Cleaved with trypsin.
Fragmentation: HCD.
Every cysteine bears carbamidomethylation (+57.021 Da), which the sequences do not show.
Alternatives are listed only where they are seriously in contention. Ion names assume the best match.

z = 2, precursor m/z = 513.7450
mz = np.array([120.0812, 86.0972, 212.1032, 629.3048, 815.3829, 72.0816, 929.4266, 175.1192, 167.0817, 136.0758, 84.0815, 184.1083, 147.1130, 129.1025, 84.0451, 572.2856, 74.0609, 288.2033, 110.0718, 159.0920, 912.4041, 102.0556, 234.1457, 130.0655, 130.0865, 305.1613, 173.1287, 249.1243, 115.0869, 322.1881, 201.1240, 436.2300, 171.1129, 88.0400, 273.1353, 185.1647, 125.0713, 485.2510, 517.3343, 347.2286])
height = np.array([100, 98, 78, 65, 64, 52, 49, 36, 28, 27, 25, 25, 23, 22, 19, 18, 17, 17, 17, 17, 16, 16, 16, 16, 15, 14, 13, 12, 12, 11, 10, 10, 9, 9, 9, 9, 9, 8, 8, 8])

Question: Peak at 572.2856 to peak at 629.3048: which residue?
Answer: Observed 57.0192, residue mass 57.0215, matched to glycine (G).

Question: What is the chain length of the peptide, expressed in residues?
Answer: Residue count: 8.

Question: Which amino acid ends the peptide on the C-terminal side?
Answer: Arginine, i.e. R.

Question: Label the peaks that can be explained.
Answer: 120.0812 Imm-F; 212.1032 b(2); 629.3048 y(5); 815.3829 y(6); 929.4266 y(7); 175.1192 y(1); 136.0758 Imm-Y; 184.1083 a(2); 572.2856 y(4); 159.0920 Imm-W; 912.4041 y(7)-17; 305.1613 y(2)-17; 322.1881 y(2); 485.2510 y(3)

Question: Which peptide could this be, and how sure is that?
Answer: {"PNWGSYFR": "99%"}